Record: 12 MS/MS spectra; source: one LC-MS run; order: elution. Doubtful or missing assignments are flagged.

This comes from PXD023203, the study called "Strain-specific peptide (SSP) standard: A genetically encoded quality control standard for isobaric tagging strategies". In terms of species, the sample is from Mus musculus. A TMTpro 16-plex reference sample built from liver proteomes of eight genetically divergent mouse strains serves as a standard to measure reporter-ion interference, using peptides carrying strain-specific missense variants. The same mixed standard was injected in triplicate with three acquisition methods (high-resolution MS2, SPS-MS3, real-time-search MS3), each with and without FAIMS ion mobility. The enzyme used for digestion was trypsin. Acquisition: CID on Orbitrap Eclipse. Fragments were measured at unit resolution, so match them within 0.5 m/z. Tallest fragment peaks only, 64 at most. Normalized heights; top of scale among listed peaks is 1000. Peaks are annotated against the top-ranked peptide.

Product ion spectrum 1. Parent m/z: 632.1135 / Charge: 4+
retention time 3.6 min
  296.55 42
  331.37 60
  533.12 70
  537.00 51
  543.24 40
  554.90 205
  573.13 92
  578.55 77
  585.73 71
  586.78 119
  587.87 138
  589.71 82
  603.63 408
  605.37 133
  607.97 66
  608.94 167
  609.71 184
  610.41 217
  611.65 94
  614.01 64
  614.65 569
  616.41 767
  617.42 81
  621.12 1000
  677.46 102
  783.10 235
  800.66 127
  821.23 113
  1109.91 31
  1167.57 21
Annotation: none
Top candidate: unidentified

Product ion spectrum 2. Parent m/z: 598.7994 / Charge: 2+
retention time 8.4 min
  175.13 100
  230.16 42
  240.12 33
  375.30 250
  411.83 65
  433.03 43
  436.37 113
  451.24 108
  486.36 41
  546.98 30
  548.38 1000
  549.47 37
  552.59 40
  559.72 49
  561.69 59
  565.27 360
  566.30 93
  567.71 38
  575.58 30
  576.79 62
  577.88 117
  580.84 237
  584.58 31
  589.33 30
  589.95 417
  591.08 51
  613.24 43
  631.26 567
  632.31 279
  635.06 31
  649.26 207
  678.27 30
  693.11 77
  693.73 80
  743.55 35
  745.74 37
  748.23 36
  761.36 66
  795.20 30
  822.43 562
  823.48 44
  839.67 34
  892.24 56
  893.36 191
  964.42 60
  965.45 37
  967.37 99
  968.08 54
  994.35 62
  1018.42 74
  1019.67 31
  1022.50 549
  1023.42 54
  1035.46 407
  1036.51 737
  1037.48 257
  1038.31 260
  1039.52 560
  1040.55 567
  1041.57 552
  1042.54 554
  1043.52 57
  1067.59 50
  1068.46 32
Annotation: 175.13: y1+ +R; 375.30: y3+ +AE; 632.31: y5+ +QE; 761.36: y6+ +E; 436.37: b1+ +(+304.21)-M; 565.27: b2+ +E; 822.43: b4+ +QE; 893.36: b5+ +A; 1022.50: b6+ +E; 589.95: parent-H2O++; 566.30: b2+ isotope; 823.48: b4+ isotope; 1023.42: b6+ isotope
Top candidate: (+304.21)-MEQEAER (moderate, 80%); or something unlisted (very weak, 20%)

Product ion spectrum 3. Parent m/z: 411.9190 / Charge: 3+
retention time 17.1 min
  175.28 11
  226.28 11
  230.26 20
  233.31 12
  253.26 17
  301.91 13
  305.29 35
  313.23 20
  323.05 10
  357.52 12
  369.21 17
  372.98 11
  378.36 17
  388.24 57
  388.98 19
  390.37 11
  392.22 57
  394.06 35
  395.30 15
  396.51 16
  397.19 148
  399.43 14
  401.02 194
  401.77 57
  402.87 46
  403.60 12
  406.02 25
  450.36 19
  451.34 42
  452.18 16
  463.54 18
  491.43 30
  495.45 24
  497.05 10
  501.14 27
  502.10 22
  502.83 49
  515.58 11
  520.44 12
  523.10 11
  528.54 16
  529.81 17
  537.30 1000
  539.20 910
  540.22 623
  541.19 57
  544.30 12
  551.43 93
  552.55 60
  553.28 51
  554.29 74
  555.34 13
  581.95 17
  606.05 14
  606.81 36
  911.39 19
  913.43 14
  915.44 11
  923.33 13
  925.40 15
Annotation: none
Top candidate: not identified

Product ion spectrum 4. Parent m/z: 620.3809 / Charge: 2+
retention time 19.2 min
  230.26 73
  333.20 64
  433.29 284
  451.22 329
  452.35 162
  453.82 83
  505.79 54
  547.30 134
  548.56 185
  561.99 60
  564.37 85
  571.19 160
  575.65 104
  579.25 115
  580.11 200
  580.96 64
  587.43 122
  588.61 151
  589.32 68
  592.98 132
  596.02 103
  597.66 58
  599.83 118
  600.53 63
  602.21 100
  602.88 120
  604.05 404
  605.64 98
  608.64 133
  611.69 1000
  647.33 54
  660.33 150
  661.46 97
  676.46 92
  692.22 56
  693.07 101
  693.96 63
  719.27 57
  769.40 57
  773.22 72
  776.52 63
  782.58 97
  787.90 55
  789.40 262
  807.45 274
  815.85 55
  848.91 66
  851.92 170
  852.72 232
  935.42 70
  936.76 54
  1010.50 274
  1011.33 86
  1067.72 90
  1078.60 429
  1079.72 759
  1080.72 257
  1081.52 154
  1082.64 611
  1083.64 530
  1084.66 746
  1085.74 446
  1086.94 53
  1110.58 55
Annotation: none
Top candidate: not identified

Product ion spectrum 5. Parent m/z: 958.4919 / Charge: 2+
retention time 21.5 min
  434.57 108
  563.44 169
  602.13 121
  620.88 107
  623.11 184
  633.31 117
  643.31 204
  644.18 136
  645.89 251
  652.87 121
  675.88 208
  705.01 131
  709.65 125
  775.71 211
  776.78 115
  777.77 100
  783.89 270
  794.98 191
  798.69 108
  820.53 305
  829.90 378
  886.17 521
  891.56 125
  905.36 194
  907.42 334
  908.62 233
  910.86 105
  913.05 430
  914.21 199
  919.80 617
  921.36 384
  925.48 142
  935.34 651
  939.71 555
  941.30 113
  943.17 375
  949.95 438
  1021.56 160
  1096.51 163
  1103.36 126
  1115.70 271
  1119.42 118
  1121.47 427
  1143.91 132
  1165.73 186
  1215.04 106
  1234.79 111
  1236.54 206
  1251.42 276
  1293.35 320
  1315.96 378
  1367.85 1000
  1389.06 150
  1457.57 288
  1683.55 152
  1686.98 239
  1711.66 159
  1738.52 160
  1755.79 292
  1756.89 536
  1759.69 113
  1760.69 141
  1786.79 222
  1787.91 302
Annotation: none
Top candidate: none found

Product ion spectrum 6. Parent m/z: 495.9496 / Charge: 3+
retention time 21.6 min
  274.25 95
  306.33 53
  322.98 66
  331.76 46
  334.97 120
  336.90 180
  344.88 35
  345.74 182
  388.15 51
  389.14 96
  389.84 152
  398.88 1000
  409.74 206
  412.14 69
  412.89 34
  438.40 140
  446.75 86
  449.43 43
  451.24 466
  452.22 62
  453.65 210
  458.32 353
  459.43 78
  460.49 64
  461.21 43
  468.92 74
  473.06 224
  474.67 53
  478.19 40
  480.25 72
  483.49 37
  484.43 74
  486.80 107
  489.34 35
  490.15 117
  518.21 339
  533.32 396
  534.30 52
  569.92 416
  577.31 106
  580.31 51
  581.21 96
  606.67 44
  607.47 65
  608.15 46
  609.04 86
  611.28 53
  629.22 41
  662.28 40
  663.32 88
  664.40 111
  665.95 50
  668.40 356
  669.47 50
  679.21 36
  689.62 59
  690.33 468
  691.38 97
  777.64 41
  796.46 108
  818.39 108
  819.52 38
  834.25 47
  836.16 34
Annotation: 451.24: y1+ +K(+304.21); 611.28: y2+ +C(+57.02); 668.40: y3+ +G; 796.46: y4+ +Q; 398.88: y4++; 577.31: b3+ +(+304.21)-ANS; 690.33: b4+ +I; 345.74: b4++; 818.39: b5+ +Q; 409.74: b5++; 438.40: b6++ +G; 518.21: b7++ +C(+57.02); 452.22: y1+ isotope; 669.47: y3+ isotope; 691.38: b4+ isotope; 819.52: b5+ isotope
Top candidate: (+304.21)-ANSIQGC(+57.02)K(+304.21) (strong, 90%)
Elemental formula: C50[13C]14H110N14[15N]4O19S; Share of listed intensity explained: 46%; Protein's organism: Mus musculus

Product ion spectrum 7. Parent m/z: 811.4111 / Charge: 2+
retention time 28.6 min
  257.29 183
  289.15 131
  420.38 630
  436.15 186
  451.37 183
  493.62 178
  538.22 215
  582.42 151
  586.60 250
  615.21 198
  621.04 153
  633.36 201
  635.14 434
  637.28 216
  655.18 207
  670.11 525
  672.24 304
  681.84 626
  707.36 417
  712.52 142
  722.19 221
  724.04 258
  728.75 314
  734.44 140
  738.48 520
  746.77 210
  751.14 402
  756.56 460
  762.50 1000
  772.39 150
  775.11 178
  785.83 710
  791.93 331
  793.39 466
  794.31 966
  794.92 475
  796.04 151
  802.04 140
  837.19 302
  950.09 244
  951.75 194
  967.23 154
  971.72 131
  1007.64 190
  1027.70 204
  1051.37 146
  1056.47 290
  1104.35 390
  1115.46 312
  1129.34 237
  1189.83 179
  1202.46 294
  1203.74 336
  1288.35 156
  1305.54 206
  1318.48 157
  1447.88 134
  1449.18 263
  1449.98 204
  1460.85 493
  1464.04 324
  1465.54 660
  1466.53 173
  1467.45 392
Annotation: 451.37: y1+ +K(+304.21); 538.22: y2+ +S; 1115.46: y7+; 1202.46: y8+ +S; 420.38: b1+ +(+304.21)-D; 837.19: b5+; 633.36: b4-H2O+
Top candidate: (+304.21)-DSSGWSC(+57.02)SK(+304.21) (moderate, 70%); or something unlisted (very weak, 30%)

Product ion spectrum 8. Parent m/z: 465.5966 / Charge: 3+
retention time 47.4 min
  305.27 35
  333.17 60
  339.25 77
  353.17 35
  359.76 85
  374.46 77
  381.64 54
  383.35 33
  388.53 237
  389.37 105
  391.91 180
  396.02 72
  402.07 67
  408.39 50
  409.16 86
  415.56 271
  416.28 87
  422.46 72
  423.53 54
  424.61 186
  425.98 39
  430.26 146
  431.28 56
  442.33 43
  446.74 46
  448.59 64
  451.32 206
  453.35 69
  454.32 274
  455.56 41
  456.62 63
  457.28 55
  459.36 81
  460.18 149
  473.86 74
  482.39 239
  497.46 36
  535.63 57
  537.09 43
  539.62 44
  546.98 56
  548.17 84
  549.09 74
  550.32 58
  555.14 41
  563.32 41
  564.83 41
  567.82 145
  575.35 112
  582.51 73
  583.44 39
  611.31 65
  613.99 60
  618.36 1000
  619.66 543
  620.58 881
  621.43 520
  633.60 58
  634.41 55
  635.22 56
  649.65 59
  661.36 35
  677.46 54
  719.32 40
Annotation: 333.17: y3+ +ASR; 548.17: y5+ +SQ; 359.76: y7++ +VA; 677.46: b3+ +(+304.21)-MLQ; 424.61: b5++ +VA
Top candidate: (+304.21)-MLQVASQASR (very weak, 35%); or something unlisted (moderate, 65%)

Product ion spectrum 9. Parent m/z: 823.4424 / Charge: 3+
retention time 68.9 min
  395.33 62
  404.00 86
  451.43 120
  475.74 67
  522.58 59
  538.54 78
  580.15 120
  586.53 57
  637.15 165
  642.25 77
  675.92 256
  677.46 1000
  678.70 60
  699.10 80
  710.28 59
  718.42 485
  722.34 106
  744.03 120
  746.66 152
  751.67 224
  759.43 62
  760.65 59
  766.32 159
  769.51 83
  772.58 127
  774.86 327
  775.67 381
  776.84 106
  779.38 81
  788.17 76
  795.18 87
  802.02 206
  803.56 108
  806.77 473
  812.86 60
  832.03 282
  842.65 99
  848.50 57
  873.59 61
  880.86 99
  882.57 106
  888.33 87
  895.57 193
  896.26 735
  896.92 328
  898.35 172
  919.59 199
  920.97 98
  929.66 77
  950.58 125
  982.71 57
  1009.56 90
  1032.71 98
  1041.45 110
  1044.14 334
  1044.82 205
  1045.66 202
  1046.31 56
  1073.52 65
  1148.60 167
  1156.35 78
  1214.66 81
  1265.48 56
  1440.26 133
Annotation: none
Top candidate: unknown

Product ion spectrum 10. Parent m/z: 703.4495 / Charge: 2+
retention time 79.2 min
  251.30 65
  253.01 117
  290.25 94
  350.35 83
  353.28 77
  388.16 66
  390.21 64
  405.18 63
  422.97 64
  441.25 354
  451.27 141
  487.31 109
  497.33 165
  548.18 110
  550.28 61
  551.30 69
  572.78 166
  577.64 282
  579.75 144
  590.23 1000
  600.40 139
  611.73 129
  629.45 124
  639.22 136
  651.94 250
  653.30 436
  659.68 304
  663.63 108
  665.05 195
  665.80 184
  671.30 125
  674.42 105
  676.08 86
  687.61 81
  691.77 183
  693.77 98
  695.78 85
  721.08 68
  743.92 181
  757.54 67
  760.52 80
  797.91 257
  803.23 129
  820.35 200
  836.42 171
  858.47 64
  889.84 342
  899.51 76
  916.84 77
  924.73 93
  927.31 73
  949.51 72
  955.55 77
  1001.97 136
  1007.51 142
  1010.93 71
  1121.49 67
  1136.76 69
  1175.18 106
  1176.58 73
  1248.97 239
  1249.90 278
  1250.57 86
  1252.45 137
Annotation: none
Top candidate: unidentified

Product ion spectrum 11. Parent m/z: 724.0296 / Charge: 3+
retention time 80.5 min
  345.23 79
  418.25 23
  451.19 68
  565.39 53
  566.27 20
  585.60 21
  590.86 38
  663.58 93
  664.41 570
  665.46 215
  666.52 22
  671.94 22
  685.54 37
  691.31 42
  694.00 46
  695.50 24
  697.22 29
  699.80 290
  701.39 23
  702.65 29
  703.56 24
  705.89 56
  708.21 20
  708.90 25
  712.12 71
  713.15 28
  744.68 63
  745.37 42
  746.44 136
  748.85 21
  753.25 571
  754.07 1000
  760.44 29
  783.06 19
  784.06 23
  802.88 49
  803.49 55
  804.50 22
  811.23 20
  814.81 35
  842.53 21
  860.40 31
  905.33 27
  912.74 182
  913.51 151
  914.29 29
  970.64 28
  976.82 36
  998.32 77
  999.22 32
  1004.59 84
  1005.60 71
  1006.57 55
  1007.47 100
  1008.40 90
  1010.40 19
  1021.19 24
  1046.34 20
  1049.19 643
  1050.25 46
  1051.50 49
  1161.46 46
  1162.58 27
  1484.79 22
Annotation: none
Top candidate: unassigned

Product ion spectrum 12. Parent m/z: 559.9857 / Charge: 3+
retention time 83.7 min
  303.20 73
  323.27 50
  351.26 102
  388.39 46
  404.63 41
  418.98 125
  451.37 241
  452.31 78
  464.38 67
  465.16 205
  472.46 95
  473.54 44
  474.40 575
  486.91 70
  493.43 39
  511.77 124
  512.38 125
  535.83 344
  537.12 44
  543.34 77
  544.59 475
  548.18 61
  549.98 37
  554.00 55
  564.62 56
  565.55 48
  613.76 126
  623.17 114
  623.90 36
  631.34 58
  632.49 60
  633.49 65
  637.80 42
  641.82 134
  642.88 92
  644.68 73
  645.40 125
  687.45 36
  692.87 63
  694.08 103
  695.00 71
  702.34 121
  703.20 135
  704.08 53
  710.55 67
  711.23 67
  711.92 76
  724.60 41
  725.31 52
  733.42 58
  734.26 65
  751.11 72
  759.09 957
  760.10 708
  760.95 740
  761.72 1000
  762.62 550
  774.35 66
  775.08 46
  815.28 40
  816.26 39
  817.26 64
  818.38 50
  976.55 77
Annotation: none
Top candidate: no peptide assigned